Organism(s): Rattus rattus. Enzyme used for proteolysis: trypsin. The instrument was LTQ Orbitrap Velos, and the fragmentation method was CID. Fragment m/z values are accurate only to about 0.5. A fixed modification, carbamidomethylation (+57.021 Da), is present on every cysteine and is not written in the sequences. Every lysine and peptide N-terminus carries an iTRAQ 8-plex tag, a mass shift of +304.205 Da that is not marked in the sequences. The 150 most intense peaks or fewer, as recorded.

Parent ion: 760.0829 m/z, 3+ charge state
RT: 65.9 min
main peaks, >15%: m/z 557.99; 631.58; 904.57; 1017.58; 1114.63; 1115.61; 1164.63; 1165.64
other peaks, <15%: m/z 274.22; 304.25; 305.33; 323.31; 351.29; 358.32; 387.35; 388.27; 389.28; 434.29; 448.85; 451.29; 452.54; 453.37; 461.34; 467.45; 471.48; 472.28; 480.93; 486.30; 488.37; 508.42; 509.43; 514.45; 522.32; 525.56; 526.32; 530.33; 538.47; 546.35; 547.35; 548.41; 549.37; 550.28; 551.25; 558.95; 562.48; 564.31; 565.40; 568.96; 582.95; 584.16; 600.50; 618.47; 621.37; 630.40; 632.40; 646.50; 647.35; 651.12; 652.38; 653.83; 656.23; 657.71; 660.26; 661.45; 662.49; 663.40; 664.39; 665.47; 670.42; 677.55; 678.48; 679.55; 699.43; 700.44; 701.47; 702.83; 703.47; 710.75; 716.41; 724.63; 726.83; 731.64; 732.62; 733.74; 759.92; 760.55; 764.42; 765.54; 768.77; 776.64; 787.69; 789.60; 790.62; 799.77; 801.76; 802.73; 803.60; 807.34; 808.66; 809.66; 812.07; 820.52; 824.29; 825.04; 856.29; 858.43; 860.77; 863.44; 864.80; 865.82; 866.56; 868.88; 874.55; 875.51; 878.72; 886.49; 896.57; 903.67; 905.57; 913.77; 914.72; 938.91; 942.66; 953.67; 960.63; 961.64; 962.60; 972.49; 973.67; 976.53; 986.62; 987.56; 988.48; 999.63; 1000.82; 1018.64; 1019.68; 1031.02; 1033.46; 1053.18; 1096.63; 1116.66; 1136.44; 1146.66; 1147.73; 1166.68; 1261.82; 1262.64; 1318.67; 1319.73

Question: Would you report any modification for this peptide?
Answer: Yes. The peptide carries the following: oxidation on M15.

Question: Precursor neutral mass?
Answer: M = (m/z − 1.00728) × 3 = 2277.227 Da.

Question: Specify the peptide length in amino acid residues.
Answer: Number of residues: 17.

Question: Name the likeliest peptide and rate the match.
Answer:
* ELLEDLFPGPVTLVM(ox)ER (confidence 0.99)

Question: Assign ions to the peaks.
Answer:
- b1, 434.29
- y3, 451.29
- y8 2+, 480.93
- y9 2+, 509.43
- b2, 547.35
- y4, 550.28
- y4 M+1, 551.25
- y10 2+, 557.99
- b7 2+, 582.95
- b8 2+ or y11 2+, 631.58
- y5, 663.40
- y5 M+1, 664.39
- y6, 764.42
- y6 M+1, 765.54
- b5, 904.57
- y8, 960.63
- y8 M+1, 961.64
- y9 or b6, 1017.58
- y10, 1114.63
- y10 M+1, 1115.61
- b7, 1164.63
- b7 M+1, 1165.64
- b9, 1318.67
- b9 M+1, 1319.73

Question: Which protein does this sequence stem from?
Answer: Threonylcarbamoyl-AMP synthase (Yrdc, Q499R4, Rattus norvegicus), residues 140 to 156 (shared; other genes: 1).

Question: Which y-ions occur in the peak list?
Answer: y3, y4, y5, y6, y8, y9 and y10.

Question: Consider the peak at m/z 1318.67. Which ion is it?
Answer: m/z 1318.67 corresponds to b9, i.e. the first 9 residues (ELLEDLFPG), charge 1+.